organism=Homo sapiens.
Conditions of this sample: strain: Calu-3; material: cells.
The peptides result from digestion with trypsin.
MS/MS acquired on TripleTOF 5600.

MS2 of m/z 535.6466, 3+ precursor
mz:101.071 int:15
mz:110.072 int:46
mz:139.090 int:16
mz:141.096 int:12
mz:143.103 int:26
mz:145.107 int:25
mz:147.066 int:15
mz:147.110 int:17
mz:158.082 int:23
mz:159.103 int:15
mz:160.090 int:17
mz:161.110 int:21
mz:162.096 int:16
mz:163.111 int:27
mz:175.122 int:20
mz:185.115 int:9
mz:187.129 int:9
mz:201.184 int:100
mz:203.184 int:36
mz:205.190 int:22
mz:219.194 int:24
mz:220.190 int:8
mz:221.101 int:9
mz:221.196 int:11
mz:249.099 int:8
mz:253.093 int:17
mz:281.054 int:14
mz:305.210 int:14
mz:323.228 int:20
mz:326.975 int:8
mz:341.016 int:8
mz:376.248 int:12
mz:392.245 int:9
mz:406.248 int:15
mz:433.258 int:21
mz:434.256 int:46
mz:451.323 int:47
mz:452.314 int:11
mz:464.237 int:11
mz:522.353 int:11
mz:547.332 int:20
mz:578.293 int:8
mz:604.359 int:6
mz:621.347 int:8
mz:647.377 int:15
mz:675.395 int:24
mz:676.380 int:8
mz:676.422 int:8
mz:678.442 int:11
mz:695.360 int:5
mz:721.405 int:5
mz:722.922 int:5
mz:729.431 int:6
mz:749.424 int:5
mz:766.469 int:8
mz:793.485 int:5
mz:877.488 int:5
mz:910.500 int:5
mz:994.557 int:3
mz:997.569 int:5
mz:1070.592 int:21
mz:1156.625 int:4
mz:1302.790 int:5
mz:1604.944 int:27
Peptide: [iTRAQ8plex]-ELQHDVQK[iTRAQ8plex] [0.98]
Modified residues: an iTRAQ 8-plex tag on the N-terminus and an iTRAQ 8-plex tag on K8; Share of listed intensity explained: 23%; Species: Homo sapiens; Neutral mass: 1603.918 Da; Residues the ladder does not order: V6-Q7
Assignments:
mz:101.071 int:15 imm Q
mz:110.072 int:46 imm H
mz:139.090 int:16 ?
mz:141.096 int:12 ?
mz:143.103 int:26 ?
mz:145.107 int:25 ?
mz:147.066 int:15 ?
mz:147.110 int:17 ?
mz:158.082 int:23 ?
mz:159.103 int:15 ?
mz:160.090 int:17 ?
mz:161.110 int:21 ?
mz:162.096 int:16 ?
mz:163.111 int:27 ?
mz:175.122 int:20 ?
mz:185.115 int:9 ?
mz:187.129 int:9 ?
mz:201.184 int:100 ?
mz:203.184 int:36 ?
mz:205.190 int:22 ?
mz:219.194 int:24 ?
mz:220.190 int:8 ?
mz:221.101 int:9 ?
mz:221.196 int:11 ?
mz:249.099 int:8 ?
mz:253.093 int:17 ?
mz:281.054 int:14 ?
mz:305.210 int:14 tag ion
mz:323.228 int:20 ?
mz:326.975 int:8 ?
mz:341.016 int:8 ?
mz:376.248 int:12 ?
mz:392.245 int:9 ?
mz:406.248 int:15 ?
mz:433.258 int:21 ?
mz:434.256 int:46 b1
mz:451.323 int:47 y1
mz:452.314 int:11 ?
mz:464.237 int:11 b5 2+
mz:522.353 int:11 ?
mz:547.332 int:20 b2
mz:578.293 int:8 ?
mz:604.359 int:6 ?
mz:621.347 int:8 ?
mz:647.377 int:15 ?
mz:675.395 int:24 b3
mz:676.380 int:8 ?
mz:676.422 int:8 ?
mz:678.442 int:11 y3
mz:695.360 int:5 ?
mz:721.405 int:5 ?
mz:722.922 int:5 ?
mz:729.431 int:6 ?
mz:749.424 int:5 ?
mz:766.469 int:8 ?
mz:793.485 int:5 y4
mz:877.488 int:5 ?
mz:910.500 int:5 ?
mz:994.557 int:3 ?
mz:997.569 int:5 ?
mz:1070.592 int:21 ?
mz:1156.625 int:4 ?
mz:1302.790 int:5 ?
mz:1604.944 int:27 ?